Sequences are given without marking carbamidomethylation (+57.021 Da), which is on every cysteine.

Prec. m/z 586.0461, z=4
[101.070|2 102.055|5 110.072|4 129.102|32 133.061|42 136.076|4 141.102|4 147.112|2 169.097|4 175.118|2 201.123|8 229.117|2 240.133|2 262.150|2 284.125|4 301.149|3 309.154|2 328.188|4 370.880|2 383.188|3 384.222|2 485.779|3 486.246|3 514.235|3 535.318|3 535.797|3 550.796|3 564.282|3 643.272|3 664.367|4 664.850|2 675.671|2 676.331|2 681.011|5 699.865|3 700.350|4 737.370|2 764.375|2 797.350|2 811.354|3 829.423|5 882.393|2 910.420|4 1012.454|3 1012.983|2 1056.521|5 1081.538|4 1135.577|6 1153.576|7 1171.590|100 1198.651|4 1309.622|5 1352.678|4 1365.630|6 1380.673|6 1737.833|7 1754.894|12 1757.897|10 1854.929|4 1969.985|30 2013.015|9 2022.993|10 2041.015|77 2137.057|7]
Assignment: DLKEKKEVVEEAENGRDAPAN
Posterior probability: 0.99
Other candidates: none found
Mods: none | Share of listed intensity explained: 46% | Cleavages seen: 12 of 20 | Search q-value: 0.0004 | Protein: Prothymosin alpha (Ptma, P26350) | Protein positions: 16-36 | Protein's organism: Mus musculus
Fragment ions:
[101.070|2[?] 102.055|5[imm(E)] 110.072|4[?] 129.102|32[?] 133.061|42[y1] 136.076|4[?] 141.102|4[int(AP-CO)] 147.112|2[?] 169.097|4[int(AP)] 175.118|2[?] 201.123|8[a2] 229.117|2[b2] 240.133|2[int(APA)] 262.150|2[?] 284.125|4[y3-NH3] 301.149|3[y3] 309.154|2[?] 328.188|4[int(EVV)] 370.880|2[?] 383.188|3[?] 384.222|2[?] 485.779|3[b8++] 486.246|3[b4] 514.235|3[?] 535.318|3[b9++] 535.797|3[?] 550.796|3[?] 564.282|3[?] 643.272|3[?] 664.367|4[b11++] 664.850|2[?] 675.671|2[?] 676.331|2[?] 681.011|5[b18+++] 699.865|3[b12++] 700.350|4[y7] 737.370|2[?] 764.375|2[?] 797.350|2[y8-NH3] 811.354|3[?] 829.423|5[?] 882.393|2[?] 910.420|4[?] 1012.454|3[?] 1012.983|2[?] 1056.521|5[?] 1081.538|4[?] 1135.577|6[?] 1153.576|7[?] 1171.590|100[?] 1198.651|4[b10] 1309.622|5[?] 1352.678|4[?] 1365.630|6[?] 1380.673|6[?] 1737.833|7[?] 1754.894|12[?] 1757.897|10[?] 1854.929|4[b16] 1969.985|30[b17] 2013.015|9[a18] 2022.993|10[b18-H2O] 2041.015|77[b18] 2137.057|7[?]]

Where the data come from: The analysed material came from Mus musculus. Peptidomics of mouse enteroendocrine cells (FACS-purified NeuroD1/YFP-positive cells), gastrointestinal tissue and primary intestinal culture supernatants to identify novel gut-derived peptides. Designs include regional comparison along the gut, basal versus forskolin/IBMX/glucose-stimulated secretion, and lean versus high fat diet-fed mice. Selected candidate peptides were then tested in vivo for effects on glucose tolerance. Was there a digestion step? No, the peptides were measured without protease treatment. MS used: Q Exactive.